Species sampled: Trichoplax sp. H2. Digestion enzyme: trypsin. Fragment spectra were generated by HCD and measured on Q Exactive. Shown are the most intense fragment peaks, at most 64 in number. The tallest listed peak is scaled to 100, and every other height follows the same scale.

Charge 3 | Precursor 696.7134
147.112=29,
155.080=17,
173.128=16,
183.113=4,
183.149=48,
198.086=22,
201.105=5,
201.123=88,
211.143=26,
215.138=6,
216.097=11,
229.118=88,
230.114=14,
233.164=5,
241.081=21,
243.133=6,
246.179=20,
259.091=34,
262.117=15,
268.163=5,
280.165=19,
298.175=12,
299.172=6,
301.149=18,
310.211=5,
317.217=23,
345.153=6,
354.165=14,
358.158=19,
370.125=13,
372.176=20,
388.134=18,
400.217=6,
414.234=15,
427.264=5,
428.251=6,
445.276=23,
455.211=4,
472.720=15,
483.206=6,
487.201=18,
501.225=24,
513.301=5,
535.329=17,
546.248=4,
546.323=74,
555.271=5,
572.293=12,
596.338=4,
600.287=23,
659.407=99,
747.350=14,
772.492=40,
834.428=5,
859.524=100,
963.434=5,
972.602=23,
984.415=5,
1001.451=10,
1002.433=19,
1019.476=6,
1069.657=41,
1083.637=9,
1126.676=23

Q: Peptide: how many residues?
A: 19 residues in total.

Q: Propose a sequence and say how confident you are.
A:
1. VEEELFNTGPLSILTQAVK, probability 99%

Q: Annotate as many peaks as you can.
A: 147.112 = y1; 246.179 = y2; 317.217 = y3; 445.276 = y4; 546.323 = y5; 659.407 = y6; 772.492 = y7; 859.524 = y8; 972.602 = y9; 1069.657 = y10; 535.329 = y10^2+; 1126.676 = y11; 229.118 = b2; 358.158 = b3; 487.201 = b4; 600.287 = b5; 747.350 = b6; 1019.476 = b9; 427.264 = y4-18; 428.251 = y4-17; 1001.451 = b9-18; 1002.433 = b9-17; 201.123 = a2; 572.293 = a5; 155.080 = int. GP; 183.149 = int. PL-28; 198.086 = int. NT-18; 211.143 = int. PL; 215.138 = int. LT; 216.097 = int. NT; 230.114 = int. TQ; 241.081 = int. EE-18; 243.133 = int. EL; 259.091 = int. EE; 262.117 = int. FN; 268.163 = int. GPL; 280.165 = int. PLS-18; 298.175 = int. PLS; 299.172 = int. QAV; 301.149 = int. TQA; 354.165 = int. EEL-18; 370.125 = int. EEE-18; 372.176 = int. EEL; 388.134 = int. EEE; 400.217 = int. TQAV; 414.234 = int. LTQA

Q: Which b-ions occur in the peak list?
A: b2, b3, b4, b5, b6 and b9.

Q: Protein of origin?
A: Small nuclear ribonucleoprotein Sm D2 (TRIADDRAFT_57149, B3S0R9, Trichoplax adhaerens), residues 71 to 89.

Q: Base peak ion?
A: m/z 859.524 = y8; the last 8 residues (SILTQAVK), charge 1+.

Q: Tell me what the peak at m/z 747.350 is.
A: Identity of m/z 747.350: b6 - the first 6 residues (VEEELF), charge 1+.